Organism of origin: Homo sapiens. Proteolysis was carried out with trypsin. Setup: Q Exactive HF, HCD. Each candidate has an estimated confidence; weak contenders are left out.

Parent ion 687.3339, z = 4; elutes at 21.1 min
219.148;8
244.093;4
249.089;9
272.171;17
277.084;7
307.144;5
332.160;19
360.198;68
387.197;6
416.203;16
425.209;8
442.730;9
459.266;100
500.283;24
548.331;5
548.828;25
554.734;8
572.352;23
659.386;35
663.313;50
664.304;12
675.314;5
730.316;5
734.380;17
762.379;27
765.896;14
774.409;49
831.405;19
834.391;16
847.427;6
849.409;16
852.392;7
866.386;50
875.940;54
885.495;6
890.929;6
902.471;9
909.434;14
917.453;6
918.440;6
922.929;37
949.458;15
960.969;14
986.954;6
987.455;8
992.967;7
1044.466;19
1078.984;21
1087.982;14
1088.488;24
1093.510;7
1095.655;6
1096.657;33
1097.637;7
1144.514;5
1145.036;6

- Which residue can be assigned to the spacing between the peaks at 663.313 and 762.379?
  Difference 99.066, in line with valine (V) (residue mass 99.068).

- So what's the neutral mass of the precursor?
  Neutral mass = 4 × (m/z − 1.00728) = 2745.306 Da.

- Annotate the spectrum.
  y3+ (360.198), y4+ (459.266), y5+ (572.352), y6+ (659.386), y7+ (774.409), y8+ (902.471), y13++ (765.896), y14++ (847.427), y15++ (875.940), y16++ (949.458), y17++ (992.967), b3+ (387.197), b4+ (500.283), b5+ (663.313), b5++ (332.160), b6+ (762.379), b7+ (849.409), b7++ (425.209), b14++ (866.386), b15++ (922.929), b16++ (986.954), b17++ (1044.466), b18++ (1087.982), b19++ (1144.514), y8-H2O++ (442.730), y16-CH4SO++ (917.453), y17-CH4SO++ (960.969), b7-H2O+ (831.405), b7-H2O++ (416.203), b18-H2O++ (1078.984), a6+ (734.380), internal QD (244.093), b16++ isotope (987.455), b18++ isotope (1088.488)

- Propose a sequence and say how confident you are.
  * RTELM[+31.9898]VSM[+15.9949]GYTREEIQDSLVGQR	probable, 90%

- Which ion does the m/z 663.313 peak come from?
  The annotation at m/z 663.313 is b5+, which stands for the first 5 residues (RTELM), charge 1+.

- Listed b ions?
  b3, b4, b5, b6, b7, b14, b15, b16, b17, b18 and b19.

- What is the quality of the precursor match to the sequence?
  Calculated m/z: 687.3338; error: +0.1 ppm.

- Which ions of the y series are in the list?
  y3, y4, y5, y6, y7, y8, y13, y14, y15, y16 and y17.